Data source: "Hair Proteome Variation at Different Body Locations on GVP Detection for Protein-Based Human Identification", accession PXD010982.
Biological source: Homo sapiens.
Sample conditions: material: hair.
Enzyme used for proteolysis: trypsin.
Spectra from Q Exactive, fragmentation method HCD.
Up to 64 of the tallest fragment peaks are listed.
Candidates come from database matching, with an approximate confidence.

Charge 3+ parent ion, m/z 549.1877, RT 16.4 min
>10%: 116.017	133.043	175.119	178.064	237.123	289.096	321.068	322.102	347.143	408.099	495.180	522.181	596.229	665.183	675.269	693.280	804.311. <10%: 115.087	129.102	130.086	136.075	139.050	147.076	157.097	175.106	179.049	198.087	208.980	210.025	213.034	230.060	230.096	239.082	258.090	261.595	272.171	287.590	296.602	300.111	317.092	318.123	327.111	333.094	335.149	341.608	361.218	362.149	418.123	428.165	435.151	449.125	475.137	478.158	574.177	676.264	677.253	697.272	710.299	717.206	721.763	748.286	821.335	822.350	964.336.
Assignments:
| m/z | ion |
|---|---|
| 175.119 | y1 |
| 335.149 | y2 |
| 495.180 | y3 |
| 596.229 | y4 |
| 693.280 | y5 |
| 347.143 | y5++ |
| 821.335 | y6 |
| 321.068 | b2 |
| 408.099 | b3 |
| 665.183 | b5 |
| 318.123 | y2-NH3 |
| 478.158 | y3-NH3 |
| 675.269 | y5-H2O |
| 804.311 | y6-NH3 |
| 964.336 | y7-NH3 |
| 133.043 | a1 |
| 230.096 | internal PC[Carbamidomethyl]-CO |
| 258.090 | internal PC[Carbamidomethyl] |
| 289.096 | internal C[Carbamidomethyl]Q |
| 418.123 | internal PC[Carbamidomethyl]C[Carbamidomethyl] |
| 449.125 | internal C[Carbamidomethyl]C[Carbamidomethyl]Q |
Proposed peptide: C[Carbamidomethyl]C[Carbamidomethyl]SPC[Carbamidomethyl]C[Carbamidomethyl]QPTC[Carbamidomethyl]C[Carbamidomethyl]R, firm
Molecular formula: C58H96N22O22S6 | Matched intensity: 58% | Backbone bonds with an ion: 9 of 11 | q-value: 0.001 | Observed mass: 1644.541 Da | Peptide ends: one end was not made by the enzyme | Residues whose order the peaks leave open: P4-C5